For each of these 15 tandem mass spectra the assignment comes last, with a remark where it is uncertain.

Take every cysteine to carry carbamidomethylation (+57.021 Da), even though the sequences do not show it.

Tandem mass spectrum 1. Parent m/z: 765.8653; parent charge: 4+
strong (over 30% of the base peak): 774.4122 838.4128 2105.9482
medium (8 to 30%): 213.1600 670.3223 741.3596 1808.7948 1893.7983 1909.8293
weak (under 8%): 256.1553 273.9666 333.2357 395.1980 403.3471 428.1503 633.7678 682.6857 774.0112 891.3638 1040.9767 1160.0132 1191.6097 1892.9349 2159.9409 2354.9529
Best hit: VILTVTDPSADSNPGSTDTITVPAFQM[Oxidation]TK with a calcium ion in place of two protons (+37.947 Da); the site is not settled
Match confidence: 40%
Not ruled out: anything else, 60%
Matched peaks: 838.4128 [y7]; 2105.9482 [b21-H2O]; 774.4122 [y7-CH4SO]; 1909.8293 [b19]; 741.3596 [y6]; 213.1600 [b2]; 670.3223 [y5]; 1808.7948 [b18]; 395.1980 [y3]; 1160.0132 [y22++]

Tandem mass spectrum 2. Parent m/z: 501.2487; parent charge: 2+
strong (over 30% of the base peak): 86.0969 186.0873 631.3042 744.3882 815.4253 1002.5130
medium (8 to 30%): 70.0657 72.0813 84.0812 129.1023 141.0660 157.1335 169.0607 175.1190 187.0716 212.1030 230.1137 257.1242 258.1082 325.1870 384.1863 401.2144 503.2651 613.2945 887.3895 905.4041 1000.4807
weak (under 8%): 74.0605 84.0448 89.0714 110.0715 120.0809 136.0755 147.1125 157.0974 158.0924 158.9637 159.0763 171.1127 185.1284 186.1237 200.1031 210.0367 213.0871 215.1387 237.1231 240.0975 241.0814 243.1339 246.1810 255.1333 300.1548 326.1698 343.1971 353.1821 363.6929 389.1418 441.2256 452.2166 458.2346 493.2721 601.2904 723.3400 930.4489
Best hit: AN[Deamidated]ALETPER
Match confidence: 99%
Explained intensity: 57%; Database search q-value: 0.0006; Taxon: Nitrososphaera viennensis; Stretches of unproven order: E5-T6, P7-E8
Matched peaks: 631.3042 [y5]; 744.3882 [y6]; 815.4253 [y7]; 86.0969 [immonium L/I]; 187.0716 [b2]; 401.2144 [y3]; 175.1190 [y1]; 258.1082 [b3]; 613.2945 [y5-H2O]; 384.1863 [y3-NH3]; 230.1137 [a3]; 157.1335 [AL-CO internal]; 70.0657 [immonium P]; 169.0607 [b2-H2O]; 185.1284 [AL internal]; 243.1339 [LE internal]; 159.0763 [a2]; 158.0924 [y1-NH3]; 930.4489 [y8]; 300.1548 [N[Deamidated]AL internal]; 241.0814 [b3-NH3]; 240.0975 [b3-H2O]; 363.6929 [y6-H2O++]; 215.1387 [LE-CO internal]; 353.1821 [b4-H2O]; 74.0605 [immonium T]; 84.0448 [immonium E-H2O]

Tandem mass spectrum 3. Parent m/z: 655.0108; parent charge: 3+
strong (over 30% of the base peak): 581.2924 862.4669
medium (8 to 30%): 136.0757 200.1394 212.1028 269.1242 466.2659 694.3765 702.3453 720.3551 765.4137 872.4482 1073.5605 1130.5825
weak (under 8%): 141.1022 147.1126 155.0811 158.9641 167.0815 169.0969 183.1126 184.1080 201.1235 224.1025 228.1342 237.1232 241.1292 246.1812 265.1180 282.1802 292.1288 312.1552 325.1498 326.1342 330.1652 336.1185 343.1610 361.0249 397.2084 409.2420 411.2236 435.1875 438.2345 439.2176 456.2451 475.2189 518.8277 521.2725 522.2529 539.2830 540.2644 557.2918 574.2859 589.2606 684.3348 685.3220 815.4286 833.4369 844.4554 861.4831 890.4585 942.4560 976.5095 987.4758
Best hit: QVDITYIGPNPAIN[Deamidated]GYVK
Match confidence: 99%
Explained intensity: 80%; Taxon: Nitrososphaera viennensis; Stretches of unproven order: Q1-V2
Matched peaks: 862.4669 [y8]; 581.2924 [y5]; 694.3765 [y6]; 212.1028 [PN internal]; 466.2659 [y4]; 702.3453 [b6-H2O]; 765.4137 [y7]; 1073.5605 [y10]; 1130.5825 [y11]; 136.0757 [immonium Y]; 200.1394 [a2]; 872.4482 [b8-H2O]; 269.1242 [GPN internal]; 720.3551 [b6]; 976.5095 [y9]; 169.0969 [PA internal]; 540.2644 [b5-NH3]; 343.1610 [b3]; 265.1180 [TY internal]; 539.2830 [b5-H2O]; 184.1080 [PN-CO internal]; 326.1342 [b3-NH3]; 312.1552 [DIT-H2O internal]; 147.1126 [y1]; 228.1342 [b2]; 237.1232 [TY-CO internal]; 557.2918 [b5]; 325.1498 [b3-H2O]; 155.0811 [GP internal]; 890.4585 [b8]; 246.1812 [y2]; 336.1185 [N[Deamidated]GY internal]; 409.2420 [y3]; 330.1652 [DIT internal]; 815.4286 [b7-H2O]; 282.1802 [PAI internal]; 833.4369 [b7]; 141.1022 [PA-CO internal]; 456.2451 [b4]; 435.1875 [N[Deamidated]GYV internal]; 438.2345 [b4-H2O]; 439.2176 [b4-NH3]; 397.2084 [PAIN[Deamidated] internal]

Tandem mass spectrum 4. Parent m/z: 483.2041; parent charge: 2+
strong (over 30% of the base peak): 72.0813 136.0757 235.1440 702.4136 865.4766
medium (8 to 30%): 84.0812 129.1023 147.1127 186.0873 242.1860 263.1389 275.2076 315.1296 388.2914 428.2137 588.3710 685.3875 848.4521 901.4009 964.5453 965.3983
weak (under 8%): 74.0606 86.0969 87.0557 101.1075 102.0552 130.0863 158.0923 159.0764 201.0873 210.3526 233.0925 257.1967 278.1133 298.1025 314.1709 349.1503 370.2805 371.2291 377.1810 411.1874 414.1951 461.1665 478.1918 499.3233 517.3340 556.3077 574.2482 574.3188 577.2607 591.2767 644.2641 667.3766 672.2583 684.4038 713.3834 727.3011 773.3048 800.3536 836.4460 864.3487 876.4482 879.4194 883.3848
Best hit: TGDNVYM[Oxidation]K, carrying a sodium ion in place of a proton (+21.982 Da) at an undetermined site
Match confidence: 35%
Not ruled out: anything else, 65%
Matched peaks: 72.0813 [immonium V]; 136.0757 [immonium Y]; 129.1023 [y1-H2O]; 147.1127 [y1]; 965.3983 [p]; 84.0812 [immonium K-NH3]; 130.0863 [y1-NH3]; 74.0606 [a1]; 377.1810 [NVY internal]; 87.0557 [immonium N]; 672.2583 [b6]; 800.3536 [y7-CH4SO]; 864.3487 [y7]; 644.2641 [a6]; 159.0764 [b2]; 101.1075 [immonium K]

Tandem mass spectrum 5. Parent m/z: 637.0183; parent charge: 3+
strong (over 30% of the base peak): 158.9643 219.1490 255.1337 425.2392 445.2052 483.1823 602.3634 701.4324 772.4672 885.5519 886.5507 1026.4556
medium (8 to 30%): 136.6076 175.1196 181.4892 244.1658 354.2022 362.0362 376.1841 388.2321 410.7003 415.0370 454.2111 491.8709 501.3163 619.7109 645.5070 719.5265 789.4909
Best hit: [Delta:H(2)C(2)]-VEVAPGDGSSVLAVTLVNR
Match confidence: 85%
Not ruled out: anything else, 15%
Explained intensity: 46%; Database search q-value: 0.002; Taxon: Nitrososphaera viennensis; Stretches of unproven order: V1-E2, P5-V11, V17-N18
Matched peaks: 772.4672 [y7]; 602.3634 [y5]; 885.5519 [y8]; 701.4324 [y6]; 425.2392 [b4]; 255.1337 [b2]; 354.2022 [b3]; 175.1196 [y1]; 501.3163 [y4]; 388.2321 [y3]

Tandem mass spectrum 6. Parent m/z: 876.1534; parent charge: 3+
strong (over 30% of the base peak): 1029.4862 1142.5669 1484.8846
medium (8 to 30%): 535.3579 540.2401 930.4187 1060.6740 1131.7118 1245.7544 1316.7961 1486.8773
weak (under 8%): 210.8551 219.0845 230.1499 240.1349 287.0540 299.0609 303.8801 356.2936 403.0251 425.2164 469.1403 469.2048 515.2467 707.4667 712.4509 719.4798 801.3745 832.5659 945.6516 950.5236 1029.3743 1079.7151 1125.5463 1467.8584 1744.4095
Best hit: TKEN[Deamidated]GGNVEVIPAANADILALFLKK
Match confidence: 80%
Not ruled out: TKENGGN[Deamidated]VEVIPAANADILALFLKK, 10%
Taxon: Nitrososphaera viennensis
Matched peaks (first sequence): 1484.8846 [y14]; 1029.4862 [b10]; 1142.5669 [b11]; 930.4187 [b9]; 1060.6740 [y9]; 1245.7544 [y11]; 540.2401 [PAANAD internal]; 1316.7961 [y12]; 535.3579 [y4]; 1131.7118 [y10]; 719.4798 [y6]; 515.2467 [b10++]; 832.5659 [y7]; 230.1499 [b2]; 1467.8584 [y14-NH3]; 945.6516 [y8]; 801.3745 [b8]; 240.1349 [PAA internal]; 425.2164 [PAANA internal]; 1125.5463 [b11-NH3]

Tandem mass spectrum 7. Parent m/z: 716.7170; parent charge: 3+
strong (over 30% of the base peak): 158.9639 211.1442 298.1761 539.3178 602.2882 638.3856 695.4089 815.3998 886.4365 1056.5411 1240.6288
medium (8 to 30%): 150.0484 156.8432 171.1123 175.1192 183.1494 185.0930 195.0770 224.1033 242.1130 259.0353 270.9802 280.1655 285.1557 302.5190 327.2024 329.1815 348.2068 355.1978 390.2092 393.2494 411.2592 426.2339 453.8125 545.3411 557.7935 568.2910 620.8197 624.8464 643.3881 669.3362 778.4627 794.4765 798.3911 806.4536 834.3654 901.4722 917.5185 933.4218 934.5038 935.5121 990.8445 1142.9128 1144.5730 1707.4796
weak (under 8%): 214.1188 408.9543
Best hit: [Delta:H(2)C(2)]-IASIQVGVNPSGIAVNPDTNR
Match confidence: 90%
Explained intensity: 66%; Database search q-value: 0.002; Taxon: Nitrososphaera viennensis; Stretches of unproven order: I1-A2, P10-S11, G12-I13, V15-N16, P17-D18, T19-N20
Matched peaks: 886.4365 [y8]; 602.2882 [y5]; 815.3998 [y7]; 539.3178 [b5]; 695.4089 [b7]; 1240.6288 [y12]; 638.3856 [b6]; 298.1761 [b3]; 211.1442 [b2]; 1056.5411 [y10]; 393.2494 [b4-H2O]; 794.4765 [b8]; 390.2092 [y3]; 183.1494 [a2]; 411.2592 [b4]; 280.1655 [b3-H2O]; 242.1130 [PSG internal]; 224.1033 [PSG-H2O internal]; 620.8197 [y12++]; 426.2339 [PSGIA internal]; 285.1557 [QVG internal]; 175.1192 [y1]; 171.1123 [GI internal]; 355.1978 [PSGI internal]; 329.1815 [SIQ internal]; 185.0930 [PS internal]; 214.1188 [VN internal]

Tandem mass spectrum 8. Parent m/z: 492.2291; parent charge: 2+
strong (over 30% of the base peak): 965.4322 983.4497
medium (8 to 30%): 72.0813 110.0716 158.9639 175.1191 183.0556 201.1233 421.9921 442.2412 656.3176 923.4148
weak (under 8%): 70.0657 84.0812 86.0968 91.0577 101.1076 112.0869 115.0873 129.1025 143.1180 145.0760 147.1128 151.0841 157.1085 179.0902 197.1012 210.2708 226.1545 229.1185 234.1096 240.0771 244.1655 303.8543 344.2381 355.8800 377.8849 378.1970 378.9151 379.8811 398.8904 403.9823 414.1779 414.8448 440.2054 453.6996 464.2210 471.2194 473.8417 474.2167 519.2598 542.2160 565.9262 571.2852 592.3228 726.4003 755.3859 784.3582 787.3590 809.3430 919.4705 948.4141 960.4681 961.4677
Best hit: RGLDESER with a sodium ion in place of a proton (+21.982 Da); the site is not settled
Match confidence: 40%
Not ruled out: anything else, 60%
Matched peaks: 983.4497 [p]; 442.2412 [b4]; 175.1191 [y1]; 86.0968 [immonium L/I]; 197.1012 [b2-NH3]; 157.1085 [y1-H2O]; 542.2160 [y4]; 414.1779 [y7++]; 571.2852 [b5]; 112.0869 [immonium R-NH3]; 809.3430 [b7]

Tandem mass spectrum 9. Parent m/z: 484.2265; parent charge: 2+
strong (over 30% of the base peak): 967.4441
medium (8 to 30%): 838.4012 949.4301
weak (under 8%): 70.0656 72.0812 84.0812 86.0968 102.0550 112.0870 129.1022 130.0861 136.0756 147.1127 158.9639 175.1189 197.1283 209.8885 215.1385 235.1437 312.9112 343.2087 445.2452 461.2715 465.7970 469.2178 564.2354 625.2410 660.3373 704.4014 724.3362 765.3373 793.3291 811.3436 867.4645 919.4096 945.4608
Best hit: no confident match

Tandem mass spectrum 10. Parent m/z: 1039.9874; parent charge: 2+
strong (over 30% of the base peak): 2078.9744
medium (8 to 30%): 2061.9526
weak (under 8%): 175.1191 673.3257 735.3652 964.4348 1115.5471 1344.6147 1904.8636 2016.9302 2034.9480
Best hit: VAITVNDNDLNTNPQGTDR plus a sodium ion in place of a proton (+21.982 Da), site not determined
Match confidence: 40%
Not ruled out: anything else, 60%
Matched peaks: 2078.9744 [p]; 964.4348 [b9]; 1115.5471 [y10]; 1904.8636 [b18]; 735.3652 [b7]; 175.1191 [y1]; 1344.6147 [y12]; 673.3257 [y6]

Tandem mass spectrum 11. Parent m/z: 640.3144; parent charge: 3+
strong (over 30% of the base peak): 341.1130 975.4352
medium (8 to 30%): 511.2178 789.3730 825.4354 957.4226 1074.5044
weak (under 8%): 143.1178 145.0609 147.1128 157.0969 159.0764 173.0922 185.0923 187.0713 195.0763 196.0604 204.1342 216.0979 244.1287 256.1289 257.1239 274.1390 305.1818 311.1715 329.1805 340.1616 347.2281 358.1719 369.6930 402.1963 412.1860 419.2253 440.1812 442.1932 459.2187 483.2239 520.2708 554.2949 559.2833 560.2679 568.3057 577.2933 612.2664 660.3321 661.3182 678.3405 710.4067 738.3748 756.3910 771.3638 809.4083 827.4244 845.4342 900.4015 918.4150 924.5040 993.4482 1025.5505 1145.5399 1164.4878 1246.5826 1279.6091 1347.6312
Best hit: none found

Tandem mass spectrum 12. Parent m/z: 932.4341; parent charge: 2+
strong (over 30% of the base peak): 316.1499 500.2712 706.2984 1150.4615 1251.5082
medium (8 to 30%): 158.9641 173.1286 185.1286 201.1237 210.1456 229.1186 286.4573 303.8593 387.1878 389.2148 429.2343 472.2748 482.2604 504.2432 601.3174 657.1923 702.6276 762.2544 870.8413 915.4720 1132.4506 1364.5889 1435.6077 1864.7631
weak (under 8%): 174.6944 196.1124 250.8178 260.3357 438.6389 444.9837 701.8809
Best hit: SLDIAITPEW[Dioxidation]SDDGNAK
Match confidence: 85%
Not ruled out: anything else, 15%
Explained intensity: 69%; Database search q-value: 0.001; Taxon: Nitrososphaera viennensis; Stretches of unproven order: S1-L2, P8-W10, S11-D12, G14-K17
Matched peaks: 1150.4615 [y10]; 1251.5082 [y11]; 316.1499 [b3]; 500.2712 [b5]; 706.2984 [y7]; 482.2604 [b5-H2O]; 1364.5889 [y12]; 201.1237 [b2]; 229.1186 [LD internal]; 185.1286 [IA internal]; 504.2432 [y5]; 472.2748 [a5]; 762.2544 [PEW[Dioxidation]SDD internal]; 429.2343 [b4]; 389.2148 [y4]; 1132.4506 [y10-H2O]; 173.1286 [a2]

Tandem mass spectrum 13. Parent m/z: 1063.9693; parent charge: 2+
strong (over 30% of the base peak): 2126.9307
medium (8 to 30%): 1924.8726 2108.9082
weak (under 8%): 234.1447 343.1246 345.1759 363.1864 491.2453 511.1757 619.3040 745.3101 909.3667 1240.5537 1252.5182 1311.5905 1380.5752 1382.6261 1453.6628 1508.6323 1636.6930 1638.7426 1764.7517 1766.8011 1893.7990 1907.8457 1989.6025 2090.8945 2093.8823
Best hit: no reliable match

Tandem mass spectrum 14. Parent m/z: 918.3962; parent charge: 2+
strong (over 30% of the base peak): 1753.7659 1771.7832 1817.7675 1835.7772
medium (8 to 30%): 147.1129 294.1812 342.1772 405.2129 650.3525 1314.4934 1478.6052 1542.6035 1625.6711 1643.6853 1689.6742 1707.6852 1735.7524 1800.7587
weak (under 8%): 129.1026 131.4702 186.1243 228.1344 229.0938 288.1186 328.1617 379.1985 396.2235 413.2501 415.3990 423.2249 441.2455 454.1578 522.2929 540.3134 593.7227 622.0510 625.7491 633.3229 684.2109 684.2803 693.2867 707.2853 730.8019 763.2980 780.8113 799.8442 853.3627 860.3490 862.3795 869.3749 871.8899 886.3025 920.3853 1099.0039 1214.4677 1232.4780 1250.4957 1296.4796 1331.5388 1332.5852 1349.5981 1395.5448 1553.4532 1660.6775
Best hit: INNVVSM[Oxidation]SDGDQVEFK with a potassium ion in place of a proton (+37.956 Da); the site is not settled
Match confidence: 90%
Taxon: Nitrososphaera viennensis
Matched peaks: 1835.7772 [p]; 1542.6035 [b14]; 1314.4934 [b12]; 342.1772 [b3]; 294.1812 [y2]; 1689.6742 [b15]; 650.3525 [y5]; 147.1129 [y1]; 405.2129 [y3-H2O]; 441.2455 [b4]; 228.1344 [b2]; 1232.4780 [y11-CH4SO]; 129.1026 [y1-H2O]; 860.3490 [y7]; 633.3229 [y5-NH3]; 1296.4796 [y11]; 328.1617 [NNV internal]; 540.3134 [b5]; 413.2501 [a4]; 423.2249 [y3]; 1395.5448 [y12]; 522.2929 [y4]

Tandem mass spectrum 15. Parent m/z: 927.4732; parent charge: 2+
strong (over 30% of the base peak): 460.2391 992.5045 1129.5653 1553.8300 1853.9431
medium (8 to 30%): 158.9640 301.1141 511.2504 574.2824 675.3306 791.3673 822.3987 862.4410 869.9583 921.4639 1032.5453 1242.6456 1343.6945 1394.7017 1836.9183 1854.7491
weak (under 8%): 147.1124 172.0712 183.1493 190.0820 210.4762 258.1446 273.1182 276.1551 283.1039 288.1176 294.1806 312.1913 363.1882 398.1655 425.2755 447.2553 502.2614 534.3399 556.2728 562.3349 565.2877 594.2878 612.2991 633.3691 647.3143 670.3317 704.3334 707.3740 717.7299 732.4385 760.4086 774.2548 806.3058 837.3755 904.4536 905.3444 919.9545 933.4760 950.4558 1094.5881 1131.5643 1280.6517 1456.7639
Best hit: N[Deamidated]GQPITLHAVFTNPSEK
Match confidence: 98%
Explained intensity: 76%; Taxon: Nitrososphaera viennensis; Stretches of unproven order: G2-Q3
Matched peaks: 1553.8300 [y14]; 1853.9431 [p]; 460.2391 [y4]; 1129.5653 [y10]; 992.5045 [y9]; 822.3987 [y7]; 1343.6945 [y12]; 301.1141 [b3]; 921.4639 [y8]; 1242.6456 [y11]; 862.4410 [b8]; 1032.5453 [b10]; 1394.7017 [b13]; 675.3306 [y6]; 511.2504 [b5]; 869.9583 [y16++]; 574.2824 [y5]; 933.4760 [b9]; 312.1913 [PIT internal]; 612.2991 [b6]; 294.1806 [PIT-H2O internal]; 398.1655 [b4]; 147.1124 [y1]; 276.1551 [y2]; 562.3349 [PITLH internal]; 633.3691 [PITLHA internal]; 283.1039 [b3-H2O]; 425.2755 [PITL internal]; 707.3740 [b7-H2O]; 363.1882 [y3]; 258.1446 [y2-H2O]; 594.2878 [b6-H2O]; 556.2728 [y5-H2O]; 273.1182 [a3]; 565.2877 [y10++]; 1280.6517 [b12]

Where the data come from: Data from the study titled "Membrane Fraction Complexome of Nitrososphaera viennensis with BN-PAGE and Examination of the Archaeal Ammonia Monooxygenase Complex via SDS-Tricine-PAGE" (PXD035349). The biological source of the sample is Nitrososphaera viennensis EN76. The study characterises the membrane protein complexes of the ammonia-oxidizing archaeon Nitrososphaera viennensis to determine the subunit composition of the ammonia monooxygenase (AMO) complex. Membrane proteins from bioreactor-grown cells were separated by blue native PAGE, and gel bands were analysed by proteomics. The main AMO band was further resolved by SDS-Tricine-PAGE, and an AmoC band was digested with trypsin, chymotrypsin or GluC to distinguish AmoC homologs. Enzyme: trypsin. Analysis was carried out on Q Exactive HF. Fragment m/z values are singly charged equivalents where a charge could be assigned, and as recorded otherwise.